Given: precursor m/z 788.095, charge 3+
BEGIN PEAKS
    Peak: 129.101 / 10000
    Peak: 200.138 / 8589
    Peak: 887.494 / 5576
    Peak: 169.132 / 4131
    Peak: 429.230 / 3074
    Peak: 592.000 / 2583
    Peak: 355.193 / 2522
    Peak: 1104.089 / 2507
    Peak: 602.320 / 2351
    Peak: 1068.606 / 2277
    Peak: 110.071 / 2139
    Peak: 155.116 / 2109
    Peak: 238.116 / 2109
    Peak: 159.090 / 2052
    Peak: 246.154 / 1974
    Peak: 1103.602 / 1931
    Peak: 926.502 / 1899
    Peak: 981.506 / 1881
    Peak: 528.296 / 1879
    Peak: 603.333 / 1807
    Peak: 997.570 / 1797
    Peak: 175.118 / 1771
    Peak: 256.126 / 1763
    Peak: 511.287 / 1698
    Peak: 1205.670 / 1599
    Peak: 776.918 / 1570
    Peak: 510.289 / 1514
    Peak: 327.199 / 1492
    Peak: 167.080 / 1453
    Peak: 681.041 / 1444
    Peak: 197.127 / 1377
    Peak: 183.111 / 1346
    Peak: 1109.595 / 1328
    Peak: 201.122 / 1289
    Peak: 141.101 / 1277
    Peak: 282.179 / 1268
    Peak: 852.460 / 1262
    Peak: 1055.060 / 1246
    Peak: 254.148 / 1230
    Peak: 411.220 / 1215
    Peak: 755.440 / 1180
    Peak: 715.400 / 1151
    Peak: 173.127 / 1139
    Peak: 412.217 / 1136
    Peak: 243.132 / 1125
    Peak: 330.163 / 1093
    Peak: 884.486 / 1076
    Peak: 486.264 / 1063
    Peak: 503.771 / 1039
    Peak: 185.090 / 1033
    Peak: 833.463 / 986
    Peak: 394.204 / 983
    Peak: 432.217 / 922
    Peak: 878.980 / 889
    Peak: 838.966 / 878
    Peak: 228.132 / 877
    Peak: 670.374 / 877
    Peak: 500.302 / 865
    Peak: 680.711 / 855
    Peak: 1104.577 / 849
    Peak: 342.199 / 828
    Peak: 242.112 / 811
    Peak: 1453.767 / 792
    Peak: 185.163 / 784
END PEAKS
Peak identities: 175.12: y1, 246.15: y2, 432.22: y4, 602.32: y6, 715.40: y7, 852.46: y8, 981.51: y9, 1109.60: y10, 1453.77: y13, 776.92: y14^2, 833.46: y15^2, 926.50: y16^2, 1055.06: y19^2, 1103.60: y20^2, 254.15: b2, 412.22: b4, 511.29: b5, 394.20: b4-H2O, 129.10: a1, 228.13: int AVG, 238.12: int PSA-H2O, 256.13: int PSA, 355.19: int PSAV, 429.23: int IVDT, 110.07: imm H, 159.09: imm W
Top hit: (+57.02)-VPSAVWIVDTKKEHIAVGEAR - 80%

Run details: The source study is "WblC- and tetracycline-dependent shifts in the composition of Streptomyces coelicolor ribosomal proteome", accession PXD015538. Source species: Streptomyces coelicolor A3(2). The study tests whether the antibiotic-responsive transcription factor WblC (WhiB7) changes the protein composition of ribosomes during tetracycline stress in Streptomyces coelicolor. 70S ribosome fractions from untreated wild type, tetracycline-treated wild type and tetracycline-treated ΔwblC cells were compared by label-free quantitative proteomics. Recorded for this sample: strain: A3(2); material: 70S ribosome fraction; genotype: wblC deletion mutant; treatment: tetracycline; dose: 0.25 µg/ml; time: 2 h. Proteolysis: trypsin. These are HCD spectra acquired on Q Exactive.